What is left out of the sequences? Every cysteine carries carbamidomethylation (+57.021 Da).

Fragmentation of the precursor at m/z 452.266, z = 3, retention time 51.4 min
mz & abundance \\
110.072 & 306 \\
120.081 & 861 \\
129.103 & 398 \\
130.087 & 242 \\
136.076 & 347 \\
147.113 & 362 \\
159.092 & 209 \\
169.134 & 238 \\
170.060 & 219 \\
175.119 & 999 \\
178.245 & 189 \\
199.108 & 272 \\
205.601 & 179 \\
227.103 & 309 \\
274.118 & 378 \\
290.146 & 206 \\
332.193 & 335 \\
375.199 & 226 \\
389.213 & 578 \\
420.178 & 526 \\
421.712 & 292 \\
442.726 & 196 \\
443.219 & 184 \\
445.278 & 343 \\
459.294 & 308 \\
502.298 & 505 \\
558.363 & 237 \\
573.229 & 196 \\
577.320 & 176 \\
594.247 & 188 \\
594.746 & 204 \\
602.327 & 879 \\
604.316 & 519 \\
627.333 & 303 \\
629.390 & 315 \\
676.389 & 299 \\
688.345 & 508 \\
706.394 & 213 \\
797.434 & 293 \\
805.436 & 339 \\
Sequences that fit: {"PERPFVAIIGGAK": "99%"}
PTMs: none
Chemical formula: C63H103N17O16
Calculated monoisotopic mass: 1353.7769 Da
Intensity explained: 29%
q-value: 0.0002
Measured neutral mass: 1353.776 Da
Order not fixed by the main ion series: P1-E2, R3-F5, V6-A7, G10-A12
Assignments:
  120.081 Imm-F
  129.103 y1-H2O
  130.087 y1-NH3
  147.113 y1
  199.108 a2
  227.103 b2
  332.193 y4
  445.278 y5
  558.363 y6
  627.333 b5
  797.434 b7

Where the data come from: The sample was prepared from Moorella thermoacetica ATCC 39073. Recorded for this sample: strain: ATCC 39073. Peptides were generated by digestion with trypsin. Run on Orbitrap Fusion Lumos, fragmented with HCD.